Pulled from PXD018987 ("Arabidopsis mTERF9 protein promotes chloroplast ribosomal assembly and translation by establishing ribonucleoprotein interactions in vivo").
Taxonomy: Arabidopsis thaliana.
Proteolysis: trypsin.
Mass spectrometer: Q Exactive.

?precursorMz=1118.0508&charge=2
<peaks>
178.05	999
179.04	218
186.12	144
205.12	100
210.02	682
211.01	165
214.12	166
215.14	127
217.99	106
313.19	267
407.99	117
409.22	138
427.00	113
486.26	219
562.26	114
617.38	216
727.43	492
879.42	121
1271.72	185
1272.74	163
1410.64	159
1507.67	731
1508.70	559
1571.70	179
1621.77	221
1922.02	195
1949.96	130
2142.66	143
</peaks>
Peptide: TIAAEKLPDLN(deam)C(cam)TTIESAMR
Confidence: 0.40
Also possible: none close
Precursor neutral mass: 2234.087 Da
What each peak is: b2 (215.14) | b5 (486.26) | b7 (727.43) | y13 (1508.70) | y14 (1621.77) | y17 (1949.96)